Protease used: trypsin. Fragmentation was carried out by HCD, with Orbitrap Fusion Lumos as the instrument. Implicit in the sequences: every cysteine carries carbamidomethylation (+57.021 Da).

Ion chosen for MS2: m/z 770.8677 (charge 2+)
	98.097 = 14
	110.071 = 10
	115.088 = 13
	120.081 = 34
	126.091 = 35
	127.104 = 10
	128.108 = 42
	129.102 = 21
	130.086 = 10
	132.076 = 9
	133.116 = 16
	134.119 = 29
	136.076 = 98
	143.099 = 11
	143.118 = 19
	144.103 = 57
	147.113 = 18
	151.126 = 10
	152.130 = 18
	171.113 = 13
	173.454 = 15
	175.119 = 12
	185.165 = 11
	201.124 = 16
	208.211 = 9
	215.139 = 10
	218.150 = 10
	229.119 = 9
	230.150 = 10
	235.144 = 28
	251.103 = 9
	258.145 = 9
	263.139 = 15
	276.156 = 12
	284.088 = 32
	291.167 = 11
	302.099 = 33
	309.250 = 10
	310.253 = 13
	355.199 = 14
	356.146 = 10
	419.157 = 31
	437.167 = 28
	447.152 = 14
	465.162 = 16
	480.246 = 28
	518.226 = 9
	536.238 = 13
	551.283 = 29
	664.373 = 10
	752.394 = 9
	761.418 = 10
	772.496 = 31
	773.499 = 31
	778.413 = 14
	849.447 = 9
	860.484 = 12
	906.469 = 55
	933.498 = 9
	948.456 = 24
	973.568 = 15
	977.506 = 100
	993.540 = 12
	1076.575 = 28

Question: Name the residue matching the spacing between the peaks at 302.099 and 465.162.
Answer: The observed gap, 163.063, agrees with the residue mass of tyrosine (Y), 163.063.

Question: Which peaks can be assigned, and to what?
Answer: {"977.506": "y10", "136.076": "Imm-Y", "906.469": "y9", "120.081": "Imm-F", "302.099": "b3", "284.088": "b3-H2O", "551.283": "y5", "235.144": "internal YV-CO", "1076.575": "y11", "480.246": "y4", "437.167": "a4", "129.102": "y1-H2O", "143.118": "internal VA-CO", "147.113": "y1", "465.162": "b4", "263.139": "internal YV", "778.413": "y7", "447.152": "b4-H2O", "171.113": "internal VA", "276.156": "y2", "664.373": "y6", "130.086": "y1-NH3", "849.447": "y8", "258.145": "y2-H2O"}

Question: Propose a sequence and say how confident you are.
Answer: EGDYVAGANIAGFEK
Estimated confidence: confident, 99%

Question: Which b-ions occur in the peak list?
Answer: b3 and b4.

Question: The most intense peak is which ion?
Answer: The signal at m/z 977.506 is annotated y10: the last 10 residues (AGANIAGFEK), charge 1+.